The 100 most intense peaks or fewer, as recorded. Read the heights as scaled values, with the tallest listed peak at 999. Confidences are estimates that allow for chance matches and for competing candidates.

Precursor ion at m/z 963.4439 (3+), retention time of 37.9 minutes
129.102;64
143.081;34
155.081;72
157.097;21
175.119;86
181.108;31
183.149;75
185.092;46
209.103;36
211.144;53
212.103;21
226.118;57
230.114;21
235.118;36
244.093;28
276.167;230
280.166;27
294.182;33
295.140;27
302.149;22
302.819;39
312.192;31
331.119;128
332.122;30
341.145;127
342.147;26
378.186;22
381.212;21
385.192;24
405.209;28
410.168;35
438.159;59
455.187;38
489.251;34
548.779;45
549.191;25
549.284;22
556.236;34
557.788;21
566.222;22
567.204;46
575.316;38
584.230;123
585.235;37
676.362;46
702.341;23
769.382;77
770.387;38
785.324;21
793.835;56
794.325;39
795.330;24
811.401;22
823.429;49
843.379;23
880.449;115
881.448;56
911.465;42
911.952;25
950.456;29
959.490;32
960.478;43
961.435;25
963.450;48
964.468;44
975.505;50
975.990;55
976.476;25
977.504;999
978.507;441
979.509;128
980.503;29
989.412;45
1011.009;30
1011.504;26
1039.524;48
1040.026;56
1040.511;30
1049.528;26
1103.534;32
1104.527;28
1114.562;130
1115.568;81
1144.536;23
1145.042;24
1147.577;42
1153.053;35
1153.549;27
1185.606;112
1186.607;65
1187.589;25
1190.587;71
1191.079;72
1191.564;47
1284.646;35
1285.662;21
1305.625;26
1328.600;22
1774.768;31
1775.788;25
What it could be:
- PGADNEPNGHTNGANGTVAHPGFTAVETR 0.99
Matched intensity: 67%
Bond coverage: 16 of 28
Source protein: homocitrate synthase (ALT_5520, A0AAN4PK64)
Neutral mass: 2887.310 Da
Peptide ends: one end was not made by the enzyme
Annotation: 977.50 y9, 978.51 y9 13C, 276.17 y2, 1114.56 y10, 979.51 y9 13C2, 341.15 b4, 584.23 b6, 880.45 y8, 1185.61 y11, 175.12 y1, 1115.57 y10 13C, 155.08 b2, 1186.61 y11 13C, 438.16 b5-NH3, 226.12 b3, 881.45 y8 13C, 793.84 b17-H2O^2, 823.43 y7, 963.45 parent^3, 676.36 y6, 567.20 b6-NH3, 989.41 b10, 548.78 y10-H2O^2, 960.48 y9-NH3, 794.33 b17-NH3^2, 455.19 b5, 575.32 y5, 585.24 b6 13C, 235.12 int(HP), 209.10 int(AH), 1153.05 y23^2, 556.24 a6, 489.25 y9^2, 959.49 y9-H2O, 1774.77 b19, 181.11 int(AH-CO), 950.46 y19^2, 244.09 int(NE), 405.21 y3, 1153.55 y23^2 13C, 342.15 b4 13C, 1145.04 y23-NH3^2 13C, 1144.54 y23-NH3^2, 549.28 y10-H2O^2 13C, 566.22 b6-H2O, 302.15 int(PGF), 212.10 int(PN), 557.79 y10^2

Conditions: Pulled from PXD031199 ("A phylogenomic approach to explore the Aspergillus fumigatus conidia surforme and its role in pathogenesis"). Sample details: material: conidial surface peptides (trypsin shaving); medium: potato dextrose agar. Proteolytic enzyme: trypsin. Mass spectrometer used: Q Exactive HF.